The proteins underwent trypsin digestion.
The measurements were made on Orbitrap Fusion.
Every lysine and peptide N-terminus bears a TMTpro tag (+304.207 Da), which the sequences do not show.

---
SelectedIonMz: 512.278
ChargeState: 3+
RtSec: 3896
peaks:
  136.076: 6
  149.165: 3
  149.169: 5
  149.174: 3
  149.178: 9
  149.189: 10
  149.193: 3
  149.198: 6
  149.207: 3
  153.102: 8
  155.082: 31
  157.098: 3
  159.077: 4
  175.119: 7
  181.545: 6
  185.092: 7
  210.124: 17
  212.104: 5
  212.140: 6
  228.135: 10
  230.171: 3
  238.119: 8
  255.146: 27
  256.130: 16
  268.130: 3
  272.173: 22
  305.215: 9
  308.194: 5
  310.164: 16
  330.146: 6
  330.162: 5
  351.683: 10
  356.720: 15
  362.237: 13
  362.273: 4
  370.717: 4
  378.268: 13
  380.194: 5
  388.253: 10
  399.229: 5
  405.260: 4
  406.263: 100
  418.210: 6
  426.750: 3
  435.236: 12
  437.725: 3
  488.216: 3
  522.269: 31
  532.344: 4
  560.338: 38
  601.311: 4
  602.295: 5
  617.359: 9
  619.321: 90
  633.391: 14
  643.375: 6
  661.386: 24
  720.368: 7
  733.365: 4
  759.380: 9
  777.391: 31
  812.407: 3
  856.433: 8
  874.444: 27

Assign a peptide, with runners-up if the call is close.
TPGTPGTPSYPR [0.99]

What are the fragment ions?
Imm-Y (136.076), PG internal (155.082), PS-CO internal (157.098), GT internal (159.077), y1 (175.119), PS internal (185.092), PGT-H2O internal (238.119), y2-NH3 (255.146), PGT internal (256.130), y2 (272.173), whole tag (305.215), y5++ (310.164), y6-H2O++ (351.683), a1 (378.268), y7-H2O++ (380.194), b1 (406.263), y3-NH3 (418.210), y3 (435.236), y8++ (437.725), y4 (522.269), a3 (532.344), b3 (560.338), y5-H2O (601.311), y5-NH3 (602.295), y5 (619.321), a4 (633.391), b4-H2O (643.375), b4 (661.386), y6 (720.368), y7-H2O (759.380), y7 (777.391), y8-H2O (856.433), y8 (874.444)

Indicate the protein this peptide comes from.
Microtubule-associated protein 2 (Map2, P20357), residues 1617 to 1628.

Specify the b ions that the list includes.
b1, b3 and b4.

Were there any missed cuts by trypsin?
None present.

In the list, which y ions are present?
y1, y2, y3, y4, y5, y6, y7 and y8.